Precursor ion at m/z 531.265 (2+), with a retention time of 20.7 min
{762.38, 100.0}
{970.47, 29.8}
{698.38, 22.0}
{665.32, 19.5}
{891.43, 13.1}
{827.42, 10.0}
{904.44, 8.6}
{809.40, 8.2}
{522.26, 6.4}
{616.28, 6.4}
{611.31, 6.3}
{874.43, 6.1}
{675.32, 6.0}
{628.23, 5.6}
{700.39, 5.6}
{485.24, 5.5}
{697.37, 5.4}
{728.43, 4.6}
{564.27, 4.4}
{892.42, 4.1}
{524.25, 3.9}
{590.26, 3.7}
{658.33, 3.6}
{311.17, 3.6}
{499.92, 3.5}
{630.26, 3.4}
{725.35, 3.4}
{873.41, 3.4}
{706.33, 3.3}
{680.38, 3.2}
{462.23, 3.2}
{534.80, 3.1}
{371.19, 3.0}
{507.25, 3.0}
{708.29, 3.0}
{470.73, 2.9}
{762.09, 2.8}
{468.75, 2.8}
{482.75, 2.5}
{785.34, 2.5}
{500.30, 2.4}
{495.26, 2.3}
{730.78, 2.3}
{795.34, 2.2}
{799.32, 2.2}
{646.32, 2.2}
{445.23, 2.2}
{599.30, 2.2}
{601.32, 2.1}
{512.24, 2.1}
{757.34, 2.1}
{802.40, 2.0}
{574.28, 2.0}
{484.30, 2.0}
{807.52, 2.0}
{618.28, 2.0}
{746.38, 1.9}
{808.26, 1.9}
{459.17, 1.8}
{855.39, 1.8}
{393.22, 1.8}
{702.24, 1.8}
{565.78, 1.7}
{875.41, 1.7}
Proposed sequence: GIEPTGNM[Oxidation]VK [near certain, 99%]
Elemental formula: C44H76N12O16S
Calculated mass: 1060.5223 Da
Intensity explained: 48%
Order not shown by the fragments: G1-I2, M8-K10
Ions assigned:
{762.38, 100.0} y7
{970.47, 29.8} unassigned
{698.38, 22.0} y7-CH4SO
{665.32, 19.5} y6
{891.43, 13.1} y8
{827.42, 10.0} y8-CH4SO
{904.44, 8.6} unassigned
{809.40, 8.2} unassigned
{522.26, 6.4} precursor-H2O^2+
{616.28, 6.4} unassigned
{611.31, 6.3} unassigned
{874.43, 6.1} unassigned
{675.32, 6.0} unassigned
{628.23, 5.6} unassigned
{700.39, 5.6} unassigned
{485.24, 5.5} unassigned
{697.37, 5.4} unassigned
{728.43, 4.6} unassigned
{564.27, 4.4} y5
{892.42, 4.1} unassigned
{524.25, 3.9} unassigned
{590.26, 3.7} unassigned
{658.33, 3.6} unassigned
{311.17, 3.6} unassigned
{499.92, 3.5} unassigned
{630.26, 3.4} unassigned
{725.35, 3.4} unassigned
{873.41, 3.4} y8-H2O
{706.33, 3.3} unassigned
{680.38, 3.2} unassigned
{462.23, 3.2} unassigned
{534.80, 3.1} unassigned
{371.19, 3.0} unassigned
{507.25, 3.0} y4
{708.29, 3.0} unassigned
{470.73, 2.9} unassigned
{762.09, 2.8} unassigned
{468.75, 2.8} unassigned
{482.75, 2.5} unassigned
{785.34, 2.5} unassigned
{500.30, 2.4} unassigned
{495.26, 2.3} unassigned
{730.78, 2.3} unassigned
{795.34, 2.2} unassigned
{799.32, 2.2} b8-NH3
{646.32, 2.2} unassigned
{445.23, 2.2} unassigned
{599.30, 2.2} unassigned
{601.32, 2.1} unassigned
{512.24, 2.1} unassigned
{757.34, 2.1} unassigned
{802.40, 2.0} unassigned
{574.28, 2.0} unassigned
{484.30, 2.0} unassigned
{807.52, 2.0} unassigned
{618.28, 2.0} unassigned
{746.38, 1.9} unassigned
{808.26, 1.9} unassigned
{459.17, 1.8} unassigned
{855.39, 1.8} unassigned
{393.22, 1.8} y3
{702.24, 1.8} unassigned
{565.78, 1.7} unassigned
{875.41, 1.7} unassigned

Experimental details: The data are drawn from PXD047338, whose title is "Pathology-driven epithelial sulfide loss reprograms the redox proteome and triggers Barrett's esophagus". Sampled organism(s): Homo sapiens. Sample details: material: esophageal biopsy. Digested with trypsin. Instrument of acquisition: timsTOF Pro 2.